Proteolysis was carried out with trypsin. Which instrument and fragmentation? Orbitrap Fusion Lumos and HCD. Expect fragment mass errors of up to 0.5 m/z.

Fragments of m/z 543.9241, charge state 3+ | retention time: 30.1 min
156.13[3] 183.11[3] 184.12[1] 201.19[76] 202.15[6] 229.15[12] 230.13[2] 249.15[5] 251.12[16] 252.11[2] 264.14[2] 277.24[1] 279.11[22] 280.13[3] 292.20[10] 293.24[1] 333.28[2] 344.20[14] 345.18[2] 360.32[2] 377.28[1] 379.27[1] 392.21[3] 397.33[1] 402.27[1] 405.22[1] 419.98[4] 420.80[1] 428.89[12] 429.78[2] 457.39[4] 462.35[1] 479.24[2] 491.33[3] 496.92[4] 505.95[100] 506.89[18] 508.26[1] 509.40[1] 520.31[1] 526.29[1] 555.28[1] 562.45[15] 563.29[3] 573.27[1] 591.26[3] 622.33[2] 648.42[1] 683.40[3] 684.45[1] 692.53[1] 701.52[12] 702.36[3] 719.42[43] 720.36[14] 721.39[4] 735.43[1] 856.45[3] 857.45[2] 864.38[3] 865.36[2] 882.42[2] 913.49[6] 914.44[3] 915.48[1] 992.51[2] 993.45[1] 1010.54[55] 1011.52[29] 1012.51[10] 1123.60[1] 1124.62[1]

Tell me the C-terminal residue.
Lysine [K].

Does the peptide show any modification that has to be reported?
No, nothing to report.

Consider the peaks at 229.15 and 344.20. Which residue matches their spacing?
Observed difference: 115.05. Matching residue: aspartate (D). Residue mass: 115.03.

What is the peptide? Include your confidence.
DIDYIPGHPMAGSEK (99%)

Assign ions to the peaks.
{"491.33": "y5+", "719.42": "y7+", "856.45": "y8+", "428.89": "y8++", "913.49": "y9+", "457.39": "y9++", "1010.54": "y10+", "505.95": "y10++", "1123.60": "y11+", "562.45": "y11++", "701.52": "y13++", "229.15": "b2+", "344.20": "b3+", "496.92": "y10-H2O++", "201.19": "a2+", "479.24": "a4+", "720.36": "y7+ M+1", "857.45": "y8+ M+1", "914.44": "y9+ M+1", "1011.52": "y10+ M+1", "1124.62": "y11+ M+1"}

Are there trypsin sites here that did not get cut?
Count: 0.

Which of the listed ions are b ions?
b2 and b3.